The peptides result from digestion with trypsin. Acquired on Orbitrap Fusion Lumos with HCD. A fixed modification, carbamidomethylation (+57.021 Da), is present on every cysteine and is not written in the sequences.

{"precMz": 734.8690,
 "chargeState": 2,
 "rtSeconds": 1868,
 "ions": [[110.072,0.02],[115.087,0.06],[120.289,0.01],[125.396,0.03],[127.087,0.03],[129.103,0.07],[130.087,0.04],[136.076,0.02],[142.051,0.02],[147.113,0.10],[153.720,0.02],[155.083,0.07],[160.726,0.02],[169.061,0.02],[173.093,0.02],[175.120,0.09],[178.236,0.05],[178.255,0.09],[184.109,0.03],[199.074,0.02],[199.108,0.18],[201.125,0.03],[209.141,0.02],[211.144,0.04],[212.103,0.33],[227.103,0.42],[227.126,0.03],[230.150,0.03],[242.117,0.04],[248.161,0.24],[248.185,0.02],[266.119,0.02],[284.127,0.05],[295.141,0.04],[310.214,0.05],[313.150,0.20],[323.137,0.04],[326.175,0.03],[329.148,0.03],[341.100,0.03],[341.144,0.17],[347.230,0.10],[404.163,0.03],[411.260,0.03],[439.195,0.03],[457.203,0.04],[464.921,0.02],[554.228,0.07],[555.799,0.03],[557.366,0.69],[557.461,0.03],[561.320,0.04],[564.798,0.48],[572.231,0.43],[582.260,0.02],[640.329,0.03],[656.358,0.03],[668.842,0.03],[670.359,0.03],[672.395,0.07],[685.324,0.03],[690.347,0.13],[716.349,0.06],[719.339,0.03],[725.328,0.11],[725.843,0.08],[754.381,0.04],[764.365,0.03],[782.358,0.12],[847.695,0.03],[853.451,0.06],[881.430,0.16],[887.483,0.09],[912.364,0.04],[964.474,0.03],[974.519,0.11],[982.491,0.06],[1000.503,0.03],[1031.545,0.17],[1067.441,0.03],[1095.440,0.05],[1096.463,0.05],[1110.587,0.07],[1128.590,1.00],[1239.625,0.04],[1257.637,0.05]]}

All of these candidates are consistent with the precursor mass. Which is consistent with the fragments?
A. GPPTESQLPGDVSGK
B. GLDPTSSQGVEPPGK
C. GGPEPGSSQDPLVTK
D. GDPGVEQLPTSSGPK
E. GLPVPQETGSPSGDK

Option C.

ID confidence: very strong, 99%
Fragment assignments: y(1) = 147.11, y(2) = 248.16, y(3) = 347.23, y(5) = 557.37, y(6) = 672.40, y(8) = 887.48, y(9) = 974.52, y(10) = 1031.55, y(11) = 1128.59, y(11)^2+ = 564.80, y(12) = 1257.64, b(3) = 212.10, b(4) = 341.14, b(7) = 582.26, b(10) = 912.36, y(1)-18 = 129.10, y(1)-17 = 130.09, y(2)-18 = 230.15, y(11)-18 = 1110.59, y(11)-18^2+ = 555.80, y(12)-18 = 1239.63, y(13)-18^2+ = 668.84, b(4)-18 = 323.14, a(3) = 184.11, a(4) = 313.15, GP-28 internal = 127.09, GP internal = 155.08, PE-28 internal = 199.11, VT internal = 201.13, PL internal = 211.14, PE internal = 227.10, GPE internal = 284.13, PLV internal = 310.21, PGSS internal = 329.15, PLVT internal = 411.26, PGSSQ internal = 457.20, PGSSQD internal = 572.23